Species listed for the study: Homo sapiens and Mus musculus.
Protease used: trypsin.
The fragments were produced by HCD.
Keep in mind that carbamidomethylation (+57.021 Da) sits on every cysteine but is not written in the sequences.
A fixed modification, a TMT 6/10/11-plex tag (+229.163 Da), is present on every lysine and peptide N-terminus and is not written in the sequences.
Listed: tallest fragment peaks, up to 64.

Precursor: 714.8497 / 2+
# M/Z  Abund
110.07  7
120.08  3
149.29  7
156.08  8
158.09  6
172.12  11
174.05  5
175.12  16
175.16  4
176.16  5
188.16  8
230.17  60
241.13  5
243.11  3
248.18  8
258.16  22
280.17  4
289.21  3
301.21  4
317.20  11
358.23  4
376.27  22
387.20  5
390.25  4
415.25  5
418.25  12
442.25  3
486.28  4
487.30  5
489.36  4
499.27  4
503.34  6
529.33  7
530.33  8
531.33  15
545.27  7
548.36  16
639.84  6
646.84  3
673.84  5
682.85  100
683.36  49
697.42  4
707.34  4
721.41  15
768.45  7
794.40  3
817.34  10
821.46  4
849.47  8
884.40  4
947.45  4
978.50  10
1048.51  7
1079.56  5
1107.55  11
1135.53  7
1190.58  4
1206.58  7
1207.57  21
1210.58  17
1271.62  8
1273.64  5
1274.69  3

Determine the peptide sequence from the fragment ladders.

Since the precursor at m/z 714.8497 has charge 2+, its neutral mass is 1427.685 Da.

Starting from a proton (1.007), the b series reads from the N-terminus:
b1 317.20: +316.19 = S with the terminal +229.16
b2 418.25: +101.05 = T
b3 531.33: +113.08 = L/I
b4 721.41: +190.08 = W(+3.99)
b5 849.47: +128.06 = Q
b6 978.50: +129.03 = E
b7 1107.55: +129.05 = E
Last b -> MH+ - H2O (whole peptide): 303.13 = maybe M(+15.99) + R; order not shown

Together the steps give STLW(kyn)QEE[303.13], with each open stretch written as its mass. L stands for leucine or isoleucine, which have the same mass.

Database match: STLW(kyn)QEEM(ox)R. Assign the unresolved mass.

303.13: M(ox)R, 303.137 by calculation
The whole peptide comes to 1427.692 Da, against 1427.685 measured.

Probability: 0.90
Fragment assignments: 175.12 is y_1+ | 317.20 is b_1+ | 418.25 is b_2+ | 531.33 is b_3+ | 721.41 is b_4+ | 849.47 is b_5+ | 978.50 is b_6+ | 1107.55 is b_7+ | 158.09 is y_1-NH3+ | 258.16 is y_2-CH4SO+ | 387.20 is y_3-CH4SO+ | 947.45 is y_7-CH4SO+ | 1048.51 is y_8-CH4SO+ | 1190.58 is b_8-CH4SO+ | 289.21 is a_1+ | 390.25 is a_2+ | 503.34 is a_3+ | 1079.56 is a_7+ | 682.85 is precursor-CH4SO++ | 230.17 is tag ion